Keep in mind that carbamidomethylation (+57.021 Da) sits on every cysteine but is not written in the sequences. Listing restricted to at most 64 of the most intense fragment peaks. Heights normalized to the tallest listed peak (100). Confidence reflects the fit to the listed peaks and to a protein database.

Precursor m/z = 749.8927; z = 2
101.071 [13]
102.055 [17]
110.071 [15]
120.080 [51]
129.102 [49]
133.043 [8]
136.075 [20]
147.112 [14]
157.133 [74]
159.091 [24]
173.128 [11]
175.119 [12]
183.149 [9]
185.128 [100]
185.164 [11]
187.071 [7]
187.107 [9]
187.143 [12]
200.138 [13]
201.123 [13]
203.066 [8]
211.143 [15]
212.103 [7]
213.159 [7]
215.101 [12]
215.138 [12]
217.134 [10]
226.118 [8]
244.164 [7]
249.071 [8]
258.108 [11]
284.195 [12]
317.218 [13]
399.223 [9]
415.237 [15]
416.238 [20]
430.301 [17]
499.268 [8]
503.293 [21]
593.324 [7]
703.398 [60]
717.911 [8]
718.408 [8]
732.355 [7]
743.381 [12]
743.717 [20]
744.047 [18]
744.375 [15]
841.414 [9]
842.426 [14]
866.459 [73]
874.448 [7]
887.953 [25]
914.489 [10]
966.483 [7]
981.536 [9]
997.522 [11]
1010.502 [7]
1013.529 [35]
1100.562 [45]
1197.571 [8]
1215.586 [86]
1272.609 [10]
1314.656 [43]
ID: ALVDSFYGTDLGLK, probability 99%
Monoisotopic mass: 1497.7715 Da | Precursor mass error: -0.4 ppm | Share of listed intensity explained: 60% | Bond coverage: 9 of 13 | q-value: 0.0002
Assignments: 120.08 [Imm-F]; 129.10 [y1-18]; 136.08 [Imm-Y]; 147.11 [y1]; 157.13 [a2]; 185.13 [b2]; 185.16 [int LV-28]; 187.11 [int VD-28]; 203.07 [int DS]; 213.16 [int LV]; 215.10 [int VD]; 284.20 [b3]; 317.22 [y3]; 399.22 [b4]; 430.30 [y4]; 703.40 [y7]; 866.46 [y8]; 1013.53 [y9]; 1100.56 [y10]; 1197.57 [y11-18]; 1215.59 [y11]; 1314.66 [y12]

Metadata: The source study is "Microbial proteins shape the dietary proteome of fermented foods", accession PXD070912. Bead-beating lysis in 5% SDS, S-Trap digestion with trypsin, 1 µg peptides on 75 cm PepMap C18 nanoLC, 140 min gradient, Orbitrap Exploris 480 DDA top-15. Conditions of this sample: material: tempeh; extract: SDS lysate, S-Trap tryptic peptides. Digestion protease: trypsin. Instrument: Orbitrap Exploris 480, HCD.